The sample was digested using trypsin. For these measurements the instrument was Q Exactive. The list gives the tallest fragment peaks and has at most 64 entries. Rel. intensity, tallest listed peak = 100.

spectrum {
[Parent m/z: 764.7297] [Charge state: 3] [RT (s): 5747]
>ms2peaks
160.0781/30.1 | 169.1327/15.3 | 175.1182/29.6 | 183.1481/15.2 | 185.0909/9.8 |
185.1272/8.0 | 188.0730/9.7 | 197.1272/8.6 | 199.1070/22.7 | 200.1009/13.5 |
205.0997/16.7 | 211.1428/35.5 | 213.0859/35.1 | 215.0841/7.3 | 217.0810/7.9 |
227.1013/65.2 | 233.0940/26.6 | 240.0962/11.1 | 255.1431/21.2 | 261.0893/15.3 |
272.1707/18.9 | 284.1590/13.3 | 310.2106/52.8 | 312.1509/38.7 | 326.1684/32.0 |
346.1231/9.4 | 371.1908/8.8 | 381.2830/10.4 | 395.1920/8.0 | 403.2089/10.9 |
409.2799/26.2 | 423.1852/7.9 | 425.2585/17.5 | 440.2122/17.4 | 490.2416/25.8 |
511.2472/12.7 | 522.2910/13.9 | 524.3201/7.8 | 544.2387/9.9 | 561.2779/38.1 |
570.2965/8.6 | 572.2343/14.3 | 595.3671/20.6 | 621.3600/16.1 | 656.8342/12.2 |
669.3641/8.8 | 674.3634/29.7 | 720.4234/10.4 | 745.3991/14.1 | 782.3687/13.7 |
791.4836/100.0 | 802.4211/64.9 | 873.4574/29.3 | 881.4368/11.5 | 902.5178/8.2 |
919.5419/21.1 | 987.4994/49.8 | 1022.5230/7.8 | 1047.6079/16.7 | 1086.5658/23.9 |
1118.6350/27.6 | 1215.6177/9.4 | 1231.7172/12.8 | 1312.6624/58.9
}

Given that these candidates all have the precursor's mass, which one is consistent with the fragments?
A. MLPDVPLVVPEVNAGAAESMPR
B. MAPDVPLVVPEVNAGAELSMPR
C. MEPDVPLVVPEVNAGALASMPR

Answer C: MEPDVPLVVPEVNAGALASMPR. Matches among the b and y ions: 4 for A, 4 for B and 18 for C.

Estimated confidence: 0.90
Fragment annotation: 175.12: y(1); 200.10: AGA internal; 233.09: a(2); 255.14: y(2)-NH3; 261.09: b(2); 272.17: y(2); 310.21: VPL internal; 326.17: VPE internal; 403.21: y(3); 409.28: VPLV internal; 440.21: PEVN internal; 490.24: y(4); 511.25: PEVNA internal; 522.29: PDVPL internal; 544.24: a(5); 561.28: y(5); 572.23: b(5); 621.36: PDVPLV internal; 656.83: y(13)++; 674.36: y(6); 745.40: y(7); 782.37: b(7); 802.42: y(8); 873.46: y(9); 881.44: b(8); 987.50: y(10); 1086.57: y(11); 1215.62: y(12); 1312.66: y(13)